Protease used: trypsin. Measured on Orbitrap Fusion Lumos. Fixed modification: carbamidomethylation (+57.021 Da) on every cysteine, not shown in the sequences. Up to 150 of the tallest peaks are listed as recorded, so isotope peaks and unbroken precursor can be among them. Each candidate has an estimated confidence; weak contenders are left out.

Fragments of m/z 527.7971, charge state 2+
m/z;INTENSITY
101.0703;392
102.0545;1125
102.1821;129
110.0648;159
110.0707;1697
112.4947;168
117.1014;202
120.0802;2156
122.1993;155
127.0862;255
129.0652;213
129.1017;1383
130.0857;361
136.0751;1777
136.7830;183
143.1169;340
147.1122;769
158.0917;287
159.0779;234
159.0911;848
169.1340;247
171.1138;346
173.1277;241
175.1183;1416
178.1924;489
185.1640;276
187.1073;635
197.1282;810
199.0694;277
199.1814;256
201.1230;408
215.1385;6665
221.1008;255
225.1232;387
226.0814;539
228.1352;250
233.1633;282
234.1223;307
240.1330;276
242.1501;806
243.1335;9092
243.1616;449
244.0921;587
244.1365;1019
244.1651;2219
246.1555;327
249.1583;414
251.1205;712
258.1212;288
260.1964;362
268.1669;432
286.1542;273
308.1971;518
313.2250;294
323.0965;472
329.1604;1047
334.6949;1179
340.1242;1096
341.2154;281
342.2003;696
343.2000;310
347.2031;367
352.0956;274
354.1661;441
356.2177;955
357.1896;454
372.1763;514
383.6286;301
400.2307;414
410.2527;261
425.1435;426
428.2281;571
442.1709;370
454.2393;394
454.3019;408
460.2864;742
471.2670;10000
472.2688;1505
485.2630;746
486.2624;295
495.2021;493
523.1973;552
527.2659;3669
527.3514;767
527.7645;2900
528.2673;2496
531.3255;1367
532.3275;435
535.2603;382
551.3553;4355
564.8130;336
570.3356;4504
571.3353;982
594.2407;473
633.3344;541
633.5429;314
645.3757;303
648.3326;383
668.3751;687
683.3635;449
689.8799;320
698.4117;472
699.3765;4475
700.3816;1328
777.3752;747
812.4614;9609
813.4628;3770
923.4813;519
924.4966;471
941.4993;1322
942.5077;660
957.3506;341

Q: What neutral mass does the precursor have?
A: A neutral mass of 1053.580 Da follows from (m/z − 1.00728) × 2.

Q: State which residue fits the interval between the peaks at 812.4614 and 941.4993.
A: A difference of 129.0379 is observed; it matches glutamate (E), residue mass 129.0426.

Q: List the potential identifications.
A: LELEVPQAR
Confidence: 99%
Competing matches: none in contention

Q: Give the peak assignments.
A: 101.0703 Imm-Q, 102.0545 Imm-E, 158.0917 y1-NH3+, 169.1340 int. VP-CO, 175.1183 y1+, 197.1282 int. VP, 215.1385 a2+, 225.1232 b2-H2O+, 243.1335 b2+, 244.1365 b2+ 13C, 246.1555 y2+, 342.2003 int. LEV, 343.2000 int. LEV 13C, 354.1661 int. ELE-H2O, 356.2177 b3+, 357.1896 y3-NH3+, 372.1763 int. ELE, 454.2393 y4-NH3+, 471.2670 y4+, 472.2688 y4+ 13C, 485.2630 b4+, 486.2624 b4+ 13C, 570.3356 y5+, 571.3353 y5+ 13C, 699.3765 y6+, 700.3816 y6+ 13C, 812.4614 y7+, 813.4628 y7+ 13C, 941.4993 y8+, 942.5077 y8+ 13C

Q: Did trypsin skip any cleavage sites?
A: Missed sites: 0.

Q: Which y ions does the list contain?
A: y1, y2, y4, y5, y6, y7 and y8.

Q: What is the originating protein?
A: Plakophilin-4 (PKP4, Q99569), residues 753 to 761.